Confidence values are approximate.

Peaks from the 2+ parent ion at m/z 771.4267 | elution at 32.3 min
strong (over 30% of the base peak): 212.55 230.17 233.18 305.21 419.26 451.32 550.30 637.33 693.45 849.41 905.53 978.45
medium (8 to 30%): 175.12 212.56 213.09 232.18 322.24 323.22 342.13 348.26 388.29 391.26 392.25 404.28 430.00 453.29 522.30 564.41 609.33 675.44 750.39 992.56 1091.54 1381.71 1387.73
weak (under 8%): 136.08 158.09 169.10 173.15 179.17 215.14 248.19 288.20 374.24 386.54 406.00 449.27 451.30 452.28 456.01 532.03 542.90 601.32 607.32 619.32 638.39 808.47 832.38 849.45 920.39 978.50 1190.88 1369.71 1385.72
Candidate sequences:
* [TMTpro]-NMSPDEIK[TMTpro] (firm)
Modifications: a TMTpro tag on the N-terminus and a TMTpro tag on K8
Explained intensity: 55%
Bonds covered: 7 of 7
Protein match: SAP30 binding protein (Sap30bp, F7FPJ9)
Residues: 111-118
Organism: Rattus norvegicus
Neutral mass: 1540.839 Da
Order taken from the database: none
Peak identities:
mz,ion
451.32,y(1)+
564.41,y(2)+
693.45,y(3)+
808.47,y(4)+
905.53,y(5)+
992.56,y(6)+
419.26,b(1)+
550.30,b(2)+
637.33,b(3)+
849.41,b(5)+
978.45,b(6)+
1091.54,b(7)+
675.44,y(3)-H2O+
619.32,b(3)-H2O+
832.38,b(5)-NH3+
391.26,a(1)+
522.30,a(2)+
609.33,a(3)+
213.09,internal PD
342.13,internal PDE
305.21,whole tag

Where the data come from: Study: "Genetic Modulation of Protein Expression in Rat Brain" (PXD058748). The sample was sourced from Rattus norvegicus. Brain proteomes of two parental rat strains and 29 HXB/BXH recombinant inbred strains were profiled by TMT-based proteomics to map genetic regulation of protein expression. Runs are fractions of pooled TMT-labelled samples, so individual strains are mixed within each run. Experimental condition: material: whole brain. enzyme=trypsin. The instrument was Orbitrap Fusion, and the fragmentation method was HCD.